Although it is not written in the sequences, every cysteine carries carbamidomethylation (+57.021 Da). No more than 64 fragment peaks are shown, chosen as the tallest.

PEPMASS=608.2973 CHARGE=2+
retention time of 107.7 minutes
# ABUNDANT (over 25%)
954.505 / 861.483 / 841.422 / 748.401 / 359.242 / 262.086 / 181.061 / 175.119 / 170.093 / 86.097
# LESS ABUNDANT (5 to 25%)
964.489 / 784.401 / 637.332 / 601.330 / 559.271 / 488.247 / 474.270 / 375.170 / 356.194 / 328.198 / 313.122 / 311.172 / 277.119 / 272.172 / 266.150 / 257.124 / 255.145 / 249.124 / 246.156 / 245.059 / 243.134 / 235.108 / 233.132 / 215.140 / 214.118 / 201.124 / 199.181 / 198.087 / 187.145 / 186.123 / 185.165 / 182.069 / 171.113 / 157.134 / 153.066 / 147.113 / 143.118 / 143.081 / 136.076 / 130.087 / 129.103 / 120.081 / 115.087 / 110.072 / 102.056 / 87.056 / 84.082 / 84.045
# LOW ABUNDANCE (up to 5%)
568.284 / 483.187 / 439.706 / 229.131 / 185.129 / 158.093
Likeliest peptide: NM[Oxidation]IGFYDLAR (near certain)
Mods: oxidation on M2; Calculated mass: 1214.5754 Da; Precursor error: +3.8 ppm; Intensity explained: 54%; Bonds covered: 8 of 9; From protein: V-type proton ATPase catalytic subunit A (vha-13, Q9XW92); Species: Caenorhabditis elegans; Neutral mass: 1214.580 Da; Order not fixed by the main ion series: N1-M2
Peak assignments: 86.097 immonium L/I; 87.056 a1; 120.081 immonium F; 136.076 immonium Y; 143.118 internal IG-28; 157.134 internal LA-28; 158.093 y1-17; 171.113 internal IG; 175.119 y1; 185.129 internal LA; 198.087 b2-64; 229.131 y2-17; 245.059 b2-17; 246.156 y2; 262.086 b2; 311.172 b3-64; 359.242 y3; 375.170 b3; 474.270 y4; 483.187 internal GFYD; 637.332 y5; 784.401 y6; 841.422 y7; 954.505 y8

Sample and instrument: The study's record names Caenorhabditis elegans and Homo sapiens. Protease for the digest: trypsin. MS instrument: Q Exactive HF | fragmentation: HCD.